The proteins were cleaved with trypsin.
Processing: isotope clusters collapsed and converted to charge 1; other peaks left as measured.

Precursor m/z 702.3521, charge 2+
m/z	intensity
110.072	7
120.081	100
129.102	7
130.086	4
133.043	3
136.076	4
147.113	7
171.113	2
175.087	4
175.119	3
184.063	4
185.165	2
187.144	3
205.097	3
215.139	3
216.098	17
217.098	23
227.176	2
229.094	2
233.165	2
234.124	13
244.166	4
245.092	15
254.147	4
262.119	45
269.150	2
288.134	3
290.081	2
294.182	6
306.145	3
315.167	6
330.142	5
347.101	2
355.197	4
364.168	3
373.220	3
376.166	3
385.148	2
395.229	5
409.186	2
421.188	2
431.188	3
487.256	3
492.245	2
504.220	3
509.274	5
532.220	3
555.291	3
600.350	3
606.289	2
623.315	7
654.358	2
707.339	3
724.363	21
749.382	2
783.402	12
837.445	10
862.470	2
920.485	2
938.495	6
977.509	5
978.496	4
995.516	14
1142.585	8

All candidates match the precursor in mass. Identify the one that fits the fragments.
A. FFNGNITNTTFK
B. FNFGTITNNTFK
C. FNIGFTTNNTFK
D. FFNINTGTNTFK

Answer: B
Matched b and y fragment ions: 7 for A, 12 for B, 8 for C and 7 for D.

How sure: confident, 99%
Peaks accounted for: 120.081: imm F | 129.102: y1-H2O+ | 130.086: y1-NH3+ | 147.113: y1+ | 187.144: internal TI-CO | 205.097: internal FG | 215.139: internal TI | 216.098: internal TN | 229.094: internal NN | 234.124: a2+ | 245.092: b2-NH3+ | 262.119: b2+ | 288.134: internal FGT-H2O | 294.182: y2+ | 306.145: internal FGT | 330.142: internal TNN | 395.229: y3+ | 409.186: b3+ | 431.188: internal TNNT | 492.245: y4-NH3+ | 509.274: y4+ | 606.289: y5-NH3+ | 623.315: y5+ | 707.339: y6-NH3+ | 724.363: y6+ | 837.445: y7+ | 920.485: y8-H2O+ | 938.495: y8+ | 977.509: y9-H2O+ | 978.496: y9-NH3+ | 995.516: y9+ | 1142.585: y10+